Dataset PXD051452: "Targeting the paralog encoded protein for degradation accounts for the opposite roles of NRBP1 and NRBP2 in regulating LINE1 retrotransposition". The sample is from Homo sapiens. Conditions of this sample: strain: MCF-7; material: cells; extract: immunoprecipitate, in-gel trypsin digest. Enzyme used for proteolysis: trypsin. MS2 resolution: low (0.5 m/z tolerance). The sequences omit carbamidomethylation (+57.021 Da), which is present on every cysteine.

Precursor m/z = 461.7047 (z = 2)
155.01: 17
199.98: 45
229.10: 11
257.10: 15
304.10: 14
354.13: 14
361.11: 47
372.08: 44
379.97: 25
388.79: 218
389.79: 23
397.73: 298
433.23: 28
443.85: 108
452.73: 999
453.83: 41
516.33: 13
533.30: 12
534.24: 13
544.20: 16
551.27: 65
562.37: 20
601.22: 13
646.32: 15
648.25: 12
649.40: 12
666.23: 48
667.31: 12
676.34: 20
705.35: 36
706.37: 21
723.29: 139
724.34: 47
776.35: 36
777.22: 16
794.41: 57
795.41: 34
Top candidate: GAAGDW(+3.99)GER (prob. 90%)
PTMs: oxidation to kynurenine on W6
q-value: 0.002
Protein match: Nucleolar and coiled-body phosphoprotein 1 (NOLC1, Q14978)
Order not fixed by the main ion series: E8-R9
Fragment matches: 199.98 [b3]; 257.10 [b4]; 304.10 [y2]; 361.11 [y3]; 372.08 [b5]; 388.79 [y7-H2O++]; 397.73 [y7++]; 433.23 [y8++]; 452.73 [prec-H2O++]; 551.27 [y4]; 666.23 [y5]; 667.31 [y5 isotope]; 705.35 [y6-H2O]; 706.37 [y6-H2O isotope]; 723.29 [y6]; 724.34 [y6 isotope]; 776.35 [y7-H2O]; 794.41 [y7]; 795.41 [y7 isotope]